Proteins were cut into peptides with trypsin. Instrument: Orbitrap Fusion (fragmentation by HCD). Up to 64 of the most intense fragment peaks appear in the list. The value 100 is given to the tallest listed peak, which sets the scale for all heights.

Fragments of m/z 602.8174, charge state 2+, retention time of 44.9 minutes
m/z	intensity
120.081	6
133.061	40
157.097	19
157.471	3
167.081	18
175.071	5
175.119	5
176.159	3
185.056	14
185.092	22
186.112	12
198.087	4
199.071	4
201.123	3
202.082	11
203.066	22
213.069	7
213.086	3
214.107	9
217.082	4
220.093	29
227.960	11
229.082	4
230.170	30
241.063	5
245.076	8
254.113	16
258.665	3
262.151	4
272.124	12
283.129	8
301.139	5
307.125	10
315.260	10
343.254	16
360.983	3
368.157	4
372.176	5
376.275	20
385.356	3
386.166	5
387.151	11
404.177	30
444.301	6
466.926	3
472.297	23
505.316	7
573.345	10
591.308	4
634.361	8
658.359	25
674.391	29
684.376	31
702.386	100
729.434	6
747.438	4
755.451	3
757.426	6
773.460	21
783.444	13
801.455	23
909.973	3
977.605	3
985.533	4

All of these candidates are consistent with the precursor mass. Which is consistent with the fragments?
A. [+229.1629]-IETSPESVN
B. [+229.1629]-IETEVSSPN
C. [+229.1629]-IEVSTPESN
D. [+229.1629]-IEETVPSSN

Candidate D, [+229.1629]-IEETVPSSN. Looking at matched b and y ions, we get 5 for A, 7 for B, 5 for C and 9 for D.

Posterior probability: 99%
Fragment matches:
702.39,b4
133.06,y1
684.38,b4-H2O
230.17,intact tag
404.18,y4
220.09,y2
674.39,a4
472.30,b2
801.46,b5
203.07,y2-NH3
185.09,PS internal
773.46,a5
157.10,PS-CO internal
167.08,PS-H2O internal
254.11,PSS-H2O internal
343.25,b1
783.44,b5-H2O
272.12,PSS internal
202.08,y2-H2O
387.15,y4-NH3
307.13,y3
573.35,a3
315.26,a1
444.30,a2
175.07,SS internal
386.17,y4-H2O
985.53,b7
201.12,TV internal